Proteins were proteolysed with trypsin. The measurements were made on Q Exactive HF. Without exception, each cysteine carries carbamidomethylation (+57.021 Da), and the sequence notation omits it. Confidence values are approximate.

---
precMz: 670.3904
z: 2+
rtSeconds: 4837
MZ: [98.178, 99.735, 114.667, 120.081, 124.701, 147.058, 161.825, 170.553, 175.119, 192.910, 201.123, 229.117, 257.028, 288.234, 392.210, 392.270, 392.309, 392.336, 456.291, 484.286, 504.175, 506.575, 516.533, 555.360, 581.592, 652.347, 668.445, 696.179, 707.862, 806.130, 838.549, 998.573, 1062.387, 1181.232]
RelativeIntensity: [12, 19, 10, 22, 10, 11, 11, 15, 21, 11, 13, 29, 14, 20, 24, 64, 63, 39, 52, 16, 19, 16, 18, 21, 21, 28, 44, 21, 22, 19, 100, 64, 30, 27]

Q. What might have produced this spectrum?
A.
  DLLCGILVPALR - almost certain, 99%

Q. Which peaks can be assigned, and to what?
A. 838.55 y8; 998.57 y9; 456.29 y4; 668.45 y6; 229.12 b2; 175.12 y1; 555.36 y5; 201.12 a2

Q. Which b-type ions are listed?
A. b2.

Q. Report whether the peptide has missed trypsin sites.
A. Count: 0.